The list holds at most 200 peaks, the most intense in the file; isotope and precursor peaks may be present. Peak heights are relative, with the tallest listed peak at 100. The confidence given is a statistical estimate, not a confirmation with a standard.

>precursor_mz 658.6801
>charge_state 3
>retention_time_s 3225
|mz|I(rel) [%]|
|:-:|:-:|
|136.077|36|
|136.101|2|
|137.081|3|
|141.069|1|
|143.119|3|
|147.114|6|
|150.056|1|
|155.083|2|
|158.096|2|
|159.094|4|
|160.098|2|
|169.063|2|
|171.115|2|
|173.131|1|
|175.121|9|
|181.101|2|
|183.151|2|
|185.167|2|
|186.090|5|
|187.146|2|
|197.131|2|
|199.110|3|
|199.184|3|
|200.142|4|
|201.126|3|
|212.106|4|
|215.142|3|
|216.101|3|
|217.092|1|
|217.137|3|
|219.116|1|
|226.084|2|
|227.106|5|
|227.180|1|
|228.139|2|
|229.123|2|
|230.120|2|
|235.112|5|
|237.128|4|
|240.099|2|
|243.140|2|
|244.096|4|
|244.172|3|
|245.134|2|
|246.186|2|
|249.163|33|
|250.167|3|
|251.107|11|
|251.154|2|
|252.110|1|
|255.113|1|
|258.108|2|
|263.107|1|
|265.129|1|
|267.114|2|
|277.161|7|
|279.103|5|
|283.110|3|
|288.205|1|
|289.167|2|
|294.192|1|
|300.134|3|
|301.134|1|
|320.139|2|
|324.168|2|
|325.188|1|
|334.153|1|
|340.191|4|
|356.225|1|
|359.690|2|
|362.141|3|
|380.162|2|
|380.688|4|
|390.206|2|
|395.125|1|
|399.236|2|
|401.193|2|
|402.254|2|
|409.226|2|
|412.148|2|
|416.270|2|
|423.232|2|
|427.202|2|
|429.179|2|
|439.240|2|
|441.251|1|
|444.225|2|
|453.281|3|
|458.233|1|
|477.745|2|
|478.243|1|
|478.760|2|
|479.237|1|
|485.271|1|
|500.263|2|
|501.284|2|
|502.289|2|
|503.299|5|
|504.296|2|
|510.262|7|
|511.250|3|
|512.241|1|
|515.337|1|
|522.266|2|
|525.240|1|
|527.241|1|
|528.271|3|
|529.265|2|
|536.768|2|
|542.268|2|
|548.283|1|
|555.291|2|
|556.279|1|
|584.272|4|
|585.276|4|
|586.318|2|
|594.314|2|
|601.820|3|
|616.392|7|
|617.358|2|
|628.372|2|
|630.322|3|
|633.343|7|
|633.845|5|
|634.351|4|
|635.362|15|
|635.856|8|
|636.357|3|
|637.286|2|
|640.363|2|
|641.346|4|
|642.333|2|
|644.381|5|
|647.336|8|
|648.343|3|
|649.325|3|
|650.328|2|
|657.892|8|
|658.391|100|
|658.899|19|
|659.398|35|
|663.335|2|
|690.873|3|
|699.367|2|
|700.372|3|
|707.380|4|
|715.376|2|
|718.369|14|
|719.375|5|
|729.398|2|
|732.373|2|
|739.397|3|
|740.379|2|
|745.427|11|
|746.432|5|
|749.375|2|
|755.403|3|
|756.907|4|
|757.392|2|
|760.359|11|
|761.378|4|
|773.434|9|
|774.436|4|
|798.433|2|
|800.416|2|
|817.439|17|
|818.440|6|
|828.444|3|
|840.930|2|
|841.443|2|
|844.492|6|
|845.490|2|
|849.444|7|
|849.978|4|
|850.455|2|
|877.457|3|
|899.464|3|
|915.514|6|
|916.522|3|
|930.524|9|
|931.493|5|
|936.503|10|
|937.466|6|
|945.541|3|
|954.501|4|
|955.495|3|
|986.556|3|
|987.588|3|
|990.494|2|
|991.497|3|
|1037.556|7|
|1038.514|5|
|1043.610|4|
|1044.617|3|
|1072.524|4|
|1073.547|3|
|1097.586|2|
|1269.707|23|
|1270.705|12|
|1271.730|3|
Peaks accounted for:
mz,ion
175.12,y1 +R
647.34,y5
324.17,y5^2
718.37,y6 +A
359.69,y6^2
817.44,y7 +V
409.23,y7^2
930.52,y8 +L
1043.61,y9 +L
1269.71,y11 +PE
635.36,y11^2
756.91,y13^2 +NE
849.44,y15^2 +GQ
277.16,b2 +YI
158.10,y1-17
800.42,y7-17
690.87,y12-18^2
444.23,b4-18
840.93,b15-18^2
249.16,a2
300.13,int(GQN)
340.19,int(PEL)
429.18,int(GQNE)
136.08,immonium Y
137.08,immonium Y isotope
250.17,a2 isotope
648.34,y5 isotope
719.38,y6 isotope
818.44,y7 isotope
1044.62,y9 isotope
1270.71,y11 isotope
Possible peptides:
1) YIGQNEPELLVAHAYTR: 90%
Modified residues: none | Chemical formula: C89H136N24O27 | Mass error: +9.0 ppm | Bond coverage: 9 of 16 | Protein: Heme oxygenase 2 (HMOX2, P30519) | Species: Homo sapiens | Precursor neutral mass: 1973.018 Da | Peptide ends: one end was not made by the enzyme | Residues the ladder does not order: Y1-I2, G3-Q4, N5-E6, P7-E8, H13-T16

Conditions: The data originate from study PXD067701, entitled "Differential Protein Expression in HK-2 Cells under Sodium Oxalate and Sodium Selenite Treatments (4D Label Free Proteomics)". Source organism: Homo sapiens. Sample details: strain: HK-2; material: cells. Digestion was done with trypsin. MS/MS on Q Exactive, fragmentation by HCD.